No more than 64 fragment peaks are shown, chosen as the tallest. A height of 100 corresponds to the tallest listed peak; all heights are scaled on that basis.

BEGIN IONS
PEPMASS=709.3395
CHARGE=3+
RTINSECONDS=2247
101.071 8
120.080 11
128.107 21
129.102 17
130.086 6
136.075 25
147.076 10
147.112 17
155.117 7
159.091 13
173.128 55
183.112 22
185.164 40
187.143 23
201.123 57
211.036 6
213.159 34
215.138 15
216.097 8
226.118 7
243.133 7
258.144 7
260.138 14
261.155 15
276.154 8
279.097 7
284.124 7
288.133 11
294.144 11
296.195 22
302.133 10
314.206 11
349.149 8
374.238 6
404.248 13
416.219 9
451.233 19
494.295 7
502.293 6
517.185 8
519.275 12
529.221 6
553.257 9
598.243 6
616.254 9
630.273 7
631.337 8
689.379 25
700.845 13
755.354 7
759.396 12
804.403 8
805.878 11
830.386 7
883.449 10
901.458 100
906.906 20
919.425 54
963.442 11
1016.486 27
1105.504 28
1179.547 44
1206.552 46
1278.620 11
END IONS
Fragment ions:
ion	m/z
y1-H2O+	129.102
y1-NH3+	130.086
Imm-Y	136.075
y1+	147.112
a2+	173.128
b2-H2O+	183.112
int. TL-CO	187.143
b2+	201.123
int. TL	215.138
y2-H2O+	258.144
y4++	260.138
y2+	276.154
int. YD	279.097
b3-H2O+	296.195
b3+	314.206
y3+	404.248
y8++	451.233
y4+	519.275
y6+	689.379
y7+	804.403
y15++	805.878
b9-H2O+	830.386
y8-H2O+	883.449
y8+	901.458
y17++	906.906
y18++	963.442
y9+	1016.486
y10+	1179.547
y11+	1278.620
Likeliest peptide: VTLSDSSGTVYDPDGIDKEK - 0.99
Modifications: none
Formula: C90H144N22O37
Theoretical neutral mass: 2125.0063 Da
Precursor error: -4.5 ppm
Matched intensity: 56%
Source protein: Glutamate dehydrogenase (LOC116301251, A0A6P8IH17)
Location: 300-319
Observed mass: 2124.997 Da
Termini: one end was not made by the enzyme
Residues whose order the peaks leave open: V1-T2, S4-D5, S6-T9, G15-I16

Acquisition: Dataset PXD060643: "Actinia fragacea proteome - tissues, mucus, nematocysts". Material from Actinia fragacea was analysed. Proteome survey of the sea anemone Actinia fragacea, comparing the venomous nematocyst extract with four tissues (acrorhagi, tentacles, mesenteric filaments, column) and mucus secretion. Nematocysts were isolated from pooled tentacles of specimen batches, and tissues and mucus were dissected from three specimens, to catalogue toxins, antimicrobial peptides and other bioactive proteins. Sample conditions: extract: SDT buffer protein extract, trypsin digest. Protease used: trypsin. Instrument used: Q Exactive HF. Fragmentation used: HCD.